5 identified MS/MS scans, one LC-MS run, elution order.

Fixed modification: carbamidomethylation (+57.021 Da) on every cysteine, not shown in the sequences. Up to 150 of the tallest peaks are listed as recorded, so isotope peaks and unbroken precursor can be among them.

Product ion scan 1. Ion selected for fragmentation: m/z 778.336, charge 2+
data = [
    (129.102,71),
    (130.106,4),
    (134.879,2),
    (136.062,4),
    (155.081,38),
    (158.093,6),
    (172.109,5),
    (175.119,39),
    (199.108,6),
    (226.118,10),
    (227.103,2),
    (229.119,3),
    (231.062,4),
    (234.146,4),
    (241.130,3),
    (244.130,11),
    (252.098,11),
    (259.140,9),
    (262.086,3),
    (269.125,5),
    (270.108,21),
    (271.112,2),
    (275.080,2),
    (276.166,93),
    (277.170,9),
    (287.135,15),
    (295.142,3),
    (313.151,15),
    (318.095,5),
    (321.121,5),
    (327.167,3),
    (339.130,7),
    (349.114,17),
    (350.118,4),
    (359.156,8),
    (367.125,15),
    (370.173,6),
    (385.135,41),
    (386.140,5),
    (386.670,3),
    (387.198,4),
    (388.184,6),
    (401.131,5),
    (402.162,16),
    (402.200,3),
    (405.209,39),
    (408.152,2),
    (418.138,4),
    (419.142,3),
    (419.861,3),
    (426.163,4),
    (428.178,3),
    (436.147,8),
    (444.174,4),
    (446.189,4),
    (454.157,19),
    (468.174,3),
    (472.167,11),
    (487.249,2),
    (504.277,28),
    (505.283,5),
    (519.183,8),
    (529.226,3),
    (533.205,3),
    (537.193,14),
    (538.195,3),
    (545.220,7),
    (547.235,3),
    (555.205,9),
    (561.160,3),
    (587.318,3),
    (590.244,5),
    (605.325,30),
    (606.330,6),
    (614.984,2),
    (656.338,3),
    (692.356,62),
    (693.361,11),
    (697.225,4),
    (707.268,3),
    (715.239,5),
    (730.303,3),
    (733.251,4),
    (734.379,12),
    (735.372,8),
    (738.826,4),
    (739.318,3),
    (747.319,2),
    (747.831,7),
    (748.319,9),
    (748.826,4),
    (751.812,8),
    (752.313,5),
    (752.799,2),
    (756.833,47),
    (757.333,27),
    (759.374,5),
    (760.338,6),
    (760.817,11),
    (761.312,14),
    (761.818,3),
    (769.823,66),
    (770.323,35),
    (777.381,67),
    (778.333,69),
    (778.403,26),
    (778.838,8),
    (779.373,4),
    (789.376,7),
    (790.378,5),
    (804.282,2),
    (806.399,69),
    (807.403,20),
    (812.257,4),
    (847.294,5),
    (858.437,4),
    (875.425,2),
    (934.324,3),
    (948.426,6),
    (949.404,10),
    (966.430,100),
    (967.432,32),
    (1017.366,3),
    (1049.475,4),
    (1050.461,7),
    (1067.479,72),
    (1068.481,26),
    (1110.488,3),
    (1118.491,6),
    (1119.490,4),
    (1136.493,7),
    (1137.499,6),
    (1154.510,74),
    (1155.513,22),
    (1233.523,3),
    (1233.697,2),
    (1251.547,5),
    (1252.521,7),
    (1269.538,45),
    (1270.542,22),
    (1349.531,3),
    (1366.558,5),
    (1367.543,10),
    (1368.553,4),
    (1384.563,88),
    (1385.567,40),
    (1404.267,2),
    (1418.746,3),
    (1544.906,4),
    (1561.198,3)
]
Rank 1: [Carbamyl]-KDDSTCNSTVETR
Probability correct: 0.99
Monoisotopic mass: 1554.6580 Da | Precursor neutral mass: 1554.657 Da
Peak labels:
ion	m/z
y1-NH3	158.093
b1	172.109
y1	175.119
internal VE	229.119
internal DD	231.062
a2	259.140
internal TC	262.086
b2-H2O	269.125
b2-NH3	270.108
b2-NH3 13C	271.112
internal CN	275.080
y2	276.166
y2 13C	277.170
b2	287.135
internal DDS	318.095
internal STC	349.114
internal STC 13C	350.118
b6-NH3^2	367.125
b3-NH3	385.135
b3-NH3 13C	386.140
y3-H2O	387.198
y3-NH3	388.184
b3	402.162
internal NSTV	402.200
y3	405.209
internal DDST	419.142
b4-NH3	472.167
y4-NH3	487.249
y4	504.277
y4 13C	505.283
y5-H2O	587.318
b5	590.244
y5	605.325
y5 13C	606.330
y6	692.356
y6 13C	693.361
b6-NH3	733.251
precursor-NH3^2	769.823
precursor-NH3^2 13C	770.323
precursor^2	778.333
precursor^2 13C	778.838
y7-NH3	789.376
y7-NH3 13C	790.378
y7	806.399
y7 13C	807.403
b7-NH3	847.294
b8-NH3	934.324
y8-H2O	948.426
y8-NH3	949.404
y8	966.430
y8 13C	967.432
y9-H2O	1049.475
y9-NH3	1050.461
y9	1067.479
y9 13C	1068.481
y10-H2O	1136.493
y10-H2O 13C	1137.499
y10	1154.510
y10 13C	1155.513
y11-NH3	1252.521
y11	1269.538
y11 13C	1270.542
y12-H2O	1366.558
y12-NH3	1367.543
y12-NH3 13C	1368.553
y12	1384.563
y12 13C	1385.567

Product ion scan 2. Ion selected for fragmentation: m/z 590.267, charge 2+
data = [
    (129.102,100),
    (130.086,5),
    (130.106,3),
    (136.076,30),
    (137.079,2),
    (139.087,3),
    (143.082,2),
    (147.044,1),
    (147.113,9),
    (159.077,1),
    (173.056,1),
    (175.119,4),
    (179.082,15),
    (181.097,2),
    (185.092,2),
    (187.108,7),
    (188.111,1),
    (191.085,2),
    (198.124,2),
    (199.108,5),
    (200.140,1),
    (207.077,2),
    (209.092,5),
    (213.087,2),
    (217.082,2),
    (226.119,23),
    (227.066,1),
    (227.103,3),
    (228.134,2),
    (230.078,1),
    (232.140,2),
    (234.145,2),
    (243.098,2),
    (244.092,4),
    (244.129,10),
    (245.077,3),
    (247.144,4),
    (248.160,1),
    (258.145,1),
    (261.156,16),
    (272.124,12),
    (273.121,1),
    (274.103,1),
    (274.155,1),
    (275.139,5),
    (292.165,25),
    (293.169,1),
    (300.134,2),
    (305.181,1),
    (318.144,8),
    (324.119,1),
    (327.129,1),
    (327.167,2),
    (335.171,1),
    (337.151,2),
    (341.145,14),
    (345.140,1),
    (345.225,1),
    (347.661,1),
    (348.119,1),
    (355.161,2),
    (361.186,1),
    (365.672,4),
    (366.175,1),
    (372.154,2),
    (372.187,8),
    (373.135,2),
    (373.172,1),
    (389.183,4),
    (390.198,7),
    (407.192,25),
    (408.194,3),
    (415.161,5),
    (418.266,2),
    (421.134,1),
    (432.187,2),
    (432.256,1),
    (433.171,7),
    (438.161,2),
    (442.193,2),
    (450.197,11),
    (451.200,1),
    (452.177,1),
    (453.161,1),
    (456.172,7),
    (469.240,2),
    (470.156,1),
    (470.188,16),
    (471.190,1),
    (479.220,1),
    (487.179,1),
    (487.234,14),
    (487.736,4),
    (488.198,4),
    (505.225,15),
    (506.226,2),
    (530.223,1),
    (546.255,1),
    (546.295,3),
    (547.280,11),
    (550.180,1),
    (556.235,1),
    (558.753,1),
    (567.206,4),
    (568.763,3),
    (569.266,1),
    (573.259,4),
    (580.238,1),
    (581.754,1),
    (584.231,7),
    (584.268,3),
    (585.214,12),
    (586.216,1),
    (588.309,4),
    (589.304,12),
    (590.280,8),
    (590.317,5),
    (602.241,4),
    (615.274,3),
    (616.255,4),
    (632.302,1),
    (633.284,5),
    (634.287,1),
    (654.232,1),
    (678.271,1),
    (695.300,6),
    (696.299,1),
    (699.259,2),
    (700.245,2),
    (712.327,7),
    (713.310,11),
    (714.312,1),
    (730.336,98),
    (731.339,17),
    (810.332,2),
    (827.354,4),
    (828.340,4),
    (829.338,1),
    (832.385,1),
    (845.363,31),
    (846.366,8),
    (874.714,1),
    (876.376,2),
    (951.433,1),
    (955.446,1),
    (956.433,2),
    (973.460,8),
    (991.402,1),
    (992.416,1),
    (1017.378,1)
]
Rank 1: [Carbamyl]-YKDPQDENK
Probability correct: 0.99
Monoisotopic mass: 1178.5204 Da | Precursor neutral mass: 1178.519 Da
Peak labels:
ion	m/z
y1-H2O	129.102
y1-NH3	130.086
y1-H2O 13C	130.106
imm Y	136.076
imm Y 13C	137.079
y1	147.113
a1	179.082
internal DP-CO	185.092
internal PQ-CO	198.124
b1	207.077
internal DP	213.087
internal DE-CO	217.082
internal PQ	226.119
internal DE-H2O	227.066
internal QD	244.092
y2-NH3	244.129
internal DE	245.077
y2	261.156
b2-NH3	318.144
b2	335.171
internal DPQ	341.145
y6^2	365.672
y6^2 13C	366.175
y3-H2O	372.187
internal QDE	373.135
y3-NH3	373.172
y3	390.198
b3-H2O	432.187
b3-NH3	433.171
b3	450.197
b3 13C	451.200
internal DPQD	456.172
internal KDPQ	469.240
internal PQDE	470.188
internal PQDE 13C	471.190
internal QDEN	487.179
y8^2	487.234
y8^2 13C	487.736
y4-NH3	488.198
y4	505.225
y4 13C	506.226
b4-NH3	530.223
precursor-NH3^2	581.754
internal PQDEN	584.231
y5-H2O	615.274
y5-NH3	616.255
y5	633.284
y5 13C	634.287
y6-H2O	712.327
y6-NH3	713.310
y6-NH3 13C	714.312
y6	730.336
y6 13C	731.339
y7-H2O	827.354
y7-NH3	828.340
y7-NH3 13C	829.338
y7	845.363
y7 13C	846.366
y8-H2O	955.446
y8-NH3	956.433
y8	973.460

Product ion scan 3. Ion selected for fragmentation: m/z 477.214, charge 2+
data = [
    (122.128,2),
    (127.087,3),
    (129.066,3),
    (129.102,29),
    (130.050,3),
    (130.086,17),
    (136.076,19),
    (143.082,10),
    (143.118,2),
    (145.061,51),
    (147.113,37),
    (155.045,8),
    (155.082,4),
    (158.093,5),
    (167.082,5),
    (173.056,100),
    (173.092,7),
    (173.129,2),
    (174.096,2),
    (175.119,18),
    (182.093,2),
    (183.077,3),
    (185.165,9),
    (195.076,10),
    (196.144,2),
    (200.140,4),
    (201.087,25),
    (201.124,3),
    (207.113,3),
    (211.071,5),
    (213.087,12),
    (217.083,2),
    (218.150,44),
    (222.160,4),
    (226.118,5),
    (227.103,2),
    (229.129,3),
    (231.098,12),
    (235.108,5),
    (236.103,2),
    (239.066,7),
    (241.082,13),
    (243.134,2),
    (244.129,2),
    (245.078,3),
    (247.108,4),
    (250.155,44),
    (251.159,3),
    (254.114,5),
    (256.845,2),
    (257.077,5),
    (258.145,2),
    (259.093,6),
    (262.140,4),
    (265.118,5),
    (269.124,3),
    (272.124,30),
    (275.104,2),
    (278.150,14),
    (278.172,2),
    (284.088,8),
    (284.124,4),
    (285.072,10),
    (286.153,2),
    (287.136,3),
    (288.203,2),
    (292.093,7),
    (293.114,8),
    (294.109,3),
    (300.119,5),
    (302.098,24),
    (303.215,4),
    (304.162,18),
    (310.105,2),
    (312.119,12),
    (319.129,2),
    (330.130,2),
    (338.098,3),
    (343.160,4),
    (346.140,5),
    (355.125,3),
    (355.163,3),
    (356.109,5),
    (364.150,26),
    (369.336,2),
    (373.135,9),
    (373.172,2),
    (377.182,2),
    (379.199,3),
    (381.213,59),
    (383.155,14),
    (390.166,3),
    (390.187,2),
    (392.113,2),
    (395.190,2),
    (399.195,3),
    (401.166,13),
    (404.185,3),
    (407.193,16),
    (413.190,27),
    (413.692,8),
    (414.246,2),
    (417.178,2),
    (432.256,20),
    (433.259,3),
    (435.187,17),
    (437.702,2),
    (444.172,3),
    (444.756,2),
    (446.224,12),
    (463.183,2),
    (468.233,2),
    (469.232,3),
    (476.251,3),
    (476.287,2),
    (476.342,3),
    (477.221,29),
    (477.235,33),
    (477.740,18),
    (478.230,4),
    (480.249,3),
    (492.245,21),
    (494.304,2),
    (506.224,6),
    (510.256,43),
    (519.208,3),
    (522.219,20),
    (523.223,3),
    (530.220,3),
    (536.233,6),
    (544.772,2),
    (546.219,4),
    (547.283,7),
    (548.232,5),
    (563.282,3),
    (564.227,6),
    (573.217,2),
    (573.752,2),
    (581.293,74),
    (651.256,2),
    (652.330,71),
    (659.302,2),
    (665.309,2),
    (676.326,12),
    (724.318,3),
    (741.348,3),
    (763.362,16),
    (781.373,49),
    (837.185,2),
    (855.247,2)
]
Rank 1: [Carbamyl]-EEAAEYAK
Probability correct: 0.99
Monoisotopic mass: 952.4138 Da | Precursor neutral mass: 952.413 Da
Peak labels:
ion	m/z
y1-H2O	129.102
y1-NH3	130.086
imm Y	136.076
internal AA	143.082
a1	145.061
y1	147.113
b1	173.056
internal EA-CO	173.092
internal EA-CO 13C	174.096
internal EA-H2O	183.077
y2-H2O	200.140
internal EA	201.087
y2-NH3	201.124
internal YA-CO	207.113
y2	218.150
internal YA	235.108
internal EAA-H2O	254.114
internal EY-CO	265.118
internal EAA	272.124
internal EY-H2O	275.104
b2-H2O	284.088
internal EY	293.114
b2	302.098
internal AEY-H2O	346.140
b3-H2O	355.125
internal AEY	364.150
b3	373.135
y3	381.213
internal EAAE	401.166
internal AAEY	435.187
b4	444.172
y4-H2O	492.245
y4	510.256
y5-H2O	563.282
b5	573.217
y5	581.293
y6	652.330
y7-H2O	763.362
y7	781.373

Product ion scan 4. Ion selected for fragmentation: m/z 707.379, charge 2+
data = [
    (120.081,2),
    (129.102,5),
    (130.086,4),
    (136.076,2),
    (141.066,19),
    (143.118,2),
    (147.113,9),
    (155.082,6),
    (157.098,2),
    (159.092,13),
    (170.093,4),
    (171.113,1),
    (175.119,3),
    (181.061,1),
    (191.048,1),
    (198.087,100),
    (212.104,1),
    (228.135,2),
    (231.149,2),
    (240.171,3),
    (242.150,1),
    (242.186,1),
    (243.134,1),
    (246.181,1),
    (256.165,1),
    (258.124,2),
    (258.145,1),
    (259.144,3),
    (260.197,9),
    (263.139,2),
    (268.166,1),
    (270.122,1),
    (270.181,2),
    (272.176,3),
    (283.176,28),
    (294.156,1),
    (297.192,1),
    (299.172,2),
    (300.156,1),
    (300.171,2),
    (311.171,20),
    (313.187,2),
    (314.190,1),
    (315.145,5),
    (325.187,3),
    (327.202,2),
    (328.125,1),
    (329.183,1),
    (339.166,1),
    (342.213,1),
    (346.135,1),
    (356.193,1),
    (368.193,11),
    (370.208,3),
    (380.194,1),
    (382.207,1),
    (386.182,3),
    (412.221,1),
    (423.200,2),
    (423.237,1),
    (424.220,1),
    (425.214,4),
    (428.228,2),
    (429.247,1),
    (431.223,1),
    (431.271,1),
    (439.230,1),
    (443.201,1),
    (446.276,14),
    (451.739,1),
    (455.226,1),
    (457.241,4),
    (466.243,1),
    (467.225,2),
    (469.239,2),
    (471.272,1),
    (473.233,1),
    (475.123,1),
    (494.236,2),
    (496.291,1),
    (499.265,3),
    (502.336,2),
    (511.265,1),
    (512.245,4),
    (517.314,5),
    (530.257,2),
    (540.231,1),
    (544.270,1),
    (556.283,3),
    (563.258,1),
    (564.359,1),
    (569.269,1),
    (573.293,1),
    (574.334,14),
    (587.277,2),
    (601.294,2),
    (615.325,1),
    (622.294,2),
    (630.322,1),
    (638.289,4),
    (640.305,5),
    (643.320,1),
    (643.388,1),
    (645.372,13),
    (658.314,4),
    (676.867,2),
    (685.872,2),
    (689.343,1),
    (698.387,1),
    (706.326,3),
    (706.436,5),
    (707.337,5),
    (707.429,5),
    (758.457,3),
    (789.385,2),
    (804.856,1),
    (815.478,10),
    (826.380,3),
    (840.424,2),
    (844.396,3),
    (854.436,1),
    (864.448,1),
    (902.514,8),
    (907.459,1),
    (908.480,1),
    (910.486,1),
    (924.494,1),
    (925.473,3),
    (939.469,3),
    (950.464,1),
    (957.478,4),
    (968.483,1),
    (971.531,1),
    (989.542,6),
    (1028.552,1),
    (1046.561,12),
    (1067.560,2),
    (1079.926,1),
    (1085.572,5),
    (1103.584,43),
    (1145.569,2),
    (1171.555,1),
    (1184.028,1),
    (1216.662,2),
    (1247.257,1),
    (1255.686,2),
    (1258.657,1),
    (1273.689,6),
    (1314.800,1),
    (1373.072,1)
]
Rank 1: [Carbamyl]-PGLGGSSGLAGAWLK
Probability correct: 0.99
Monoisotopic mass: 1412.7412 Da | Precursor neutral mass: 1412.743 Da
Peak labels:
ion	m/z
y1-H2O	129.102
y1-NH3	130.086
b1	141.066
internal GL-CO	143.118
y1	147.113
imm W	159.092
a2	170.093
internal GL	171.113
b2	198.087
internal GLG	228.135
internal GLA	242.150
y2-H2O	242.186
internal AW	258.124
internal SGL	258.145
y2	260.197
internal WL-CO	272.176
a3	283.176
internal GLAG	299.172
internal WL	300.171
b3	311.171
internal LAGA	313.187
internal GAW	315.145
internal SGLA	329.183
b4	368.193
internal AGAW	386.182
b5	425.214
internal GAWL	428.228
y3-NH3	429.247
y3	446.276
b6-H2O	494.236
b6	512.245
y4	517.314
y5	574.334
b8-H2O	638.289
y6	645.372
y7	758.457
y8	815.478
b10	840.424
y9	902.514
b12-H2O	950.464
b12	968.483
y10-H2O	971.531
y10	989.542
y11-H2O	1028.552
y11	1046.561
y12-H2O	1085.572
y12	1103.584
y13	1216.662
y14-H2O	1255.686
y14	1273.689

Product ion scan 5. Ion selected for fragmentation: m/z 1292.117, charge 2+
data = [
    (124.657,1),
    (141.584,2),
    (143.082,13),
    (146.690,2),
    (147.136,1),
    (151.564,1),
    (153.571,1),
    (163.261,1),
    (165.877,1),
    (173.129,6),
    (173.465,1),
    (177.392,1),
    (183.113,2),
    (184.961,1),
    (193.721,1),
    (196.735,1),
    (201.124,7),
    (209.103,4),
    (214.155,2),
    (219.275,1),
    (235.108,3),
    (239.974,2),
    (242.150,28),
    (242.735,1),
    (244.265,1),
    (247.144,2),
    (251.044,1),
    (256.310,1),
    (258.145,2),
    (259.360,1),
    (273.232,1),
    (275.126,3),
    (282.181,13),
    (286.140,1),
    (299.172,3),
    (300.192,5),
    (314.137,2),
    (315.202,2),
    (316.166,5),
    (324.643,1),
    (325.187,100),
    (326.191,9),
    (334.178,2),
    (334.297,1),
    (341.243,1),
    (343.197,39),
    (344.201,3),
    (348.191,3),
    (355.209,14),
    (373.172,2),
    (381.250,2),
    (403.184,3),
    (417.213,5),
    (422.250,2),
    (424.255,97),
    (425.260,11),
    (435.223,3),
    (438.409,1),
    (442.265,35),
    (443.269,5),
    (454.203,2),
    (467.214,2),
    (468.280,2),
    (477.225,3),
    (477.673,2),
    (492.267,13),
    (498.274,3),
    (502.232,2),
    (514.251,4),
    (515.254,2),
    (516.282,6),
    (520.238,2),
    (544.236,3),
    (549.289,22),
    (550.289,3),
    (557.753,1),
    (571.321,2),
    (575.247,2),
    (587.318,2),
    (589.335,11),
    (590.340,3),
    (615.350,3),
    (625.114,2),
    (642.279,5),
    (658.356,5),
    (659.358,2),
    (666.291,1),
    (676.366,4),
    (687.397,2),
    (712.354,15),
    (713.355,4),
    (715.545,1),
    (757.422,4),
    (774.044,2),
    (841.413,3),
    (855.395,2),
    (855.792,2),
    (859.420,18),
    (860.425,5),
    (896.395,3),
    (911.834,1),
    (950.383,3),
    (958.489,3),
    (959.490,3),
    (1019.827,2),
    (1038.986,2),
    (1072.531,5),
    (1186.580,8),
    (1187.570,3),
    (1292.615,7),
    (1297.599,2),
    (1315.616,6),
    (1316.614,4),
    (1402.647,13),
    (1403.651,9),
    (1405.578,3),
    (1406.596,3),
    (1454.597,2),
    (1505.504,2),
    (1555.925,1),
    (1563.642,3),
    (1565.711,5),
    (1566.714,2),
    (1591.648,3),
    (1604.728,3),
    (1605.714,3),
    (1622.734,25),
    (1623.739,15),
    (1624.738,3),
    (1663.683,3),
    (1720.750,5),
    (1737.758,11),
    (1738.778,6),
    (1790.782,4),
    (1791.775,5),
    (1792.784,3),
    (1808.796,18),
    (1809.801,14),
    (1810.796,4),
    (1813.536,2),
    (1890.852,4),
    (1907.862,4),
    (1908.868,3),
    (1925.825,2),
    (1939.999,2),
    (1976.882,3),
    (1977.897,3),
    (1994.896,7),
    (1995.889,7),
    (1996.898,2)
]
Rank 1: [Carbamyl]-VVTVFSVADGYSENNVFYGHHAK
Probability correct: 0.99
Monoisotopic mass: 2582.2190 Da | Precursor neutral mass: 2582.219 Da
Peak labels:
ion	m/z
b1	143.082
y2-NH3	201.124
internal HA	209.103
a2	214.155
internal FS	235.108
b2	242.150
internal VF	247.144
internal SVA	258.145
internal HH	275.126
internal VTV-H2O	282.181
internal VAD	286.140
internal VTV	300.192
a3	315.202
internal VFS-H2O	316.166
b3-H2O	325.187
b3-H2O 13C	326.191
internal VFS	334.178
b3	343.197
b3 13C	344.201
internal TVF	348.191
y3	355.209
internal SVAD	373.172
internal GHHA	403.184
b4-H2O	424.255
b4-H2O 13C	425.260
internal TVFS	435.223
b4	442.265
b4 13C	443.269
y4	492.267
y5	549.289
y5 13C	550.289
b5-H2O	571.321
b5	589.335
b5 13C	590.340
b6-H2O	658.356
b6-H2O 13C	659.358
b6	676.366
y6	712.354
y6 13C	713.355
b7-H2O	757.422
y7	859.420
y7 13C	860.425
y16-NH3^2	896.395
y8	958.489
y8 13C	959.490
y9	1072.531
y10	1186.580
y11-H2O	1297.599
y11	1315.616
y11 13C	1316.614
y12	1402.647
y12 13C	1403.651
y13	1565.711
y13 13C	1566.714
y14-H2O	1604.728
y14	1622.734
y14 13C	1623.739
y14 13C2	1624.738
y15	1737.758
y16-H2O	1790.782
y16-NH3	1791.775
y16-NH3 13C	1792.784
y16	1808.796
y16 13C	1809.801
y16 13C2	1810.796
y17-NH3	1890.852
y17	1907.862
y17 13C	1908.868
y18-H2O	1976.882
y18-H2O 13C	1977.897
y18	1994.896
y18 13C	1995.889
y18 13C2	1996.898

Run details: Sample: Homo sapiens. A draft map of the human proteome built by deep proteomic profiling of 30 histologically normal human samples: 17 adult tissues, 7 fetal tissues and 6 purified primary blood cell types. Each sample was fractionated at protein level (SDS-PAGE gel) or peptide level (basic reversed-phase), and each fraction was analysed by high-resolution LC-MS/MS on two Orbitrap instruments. The digesting enzyme was trypsin. Fragmentation was carried out by HCD.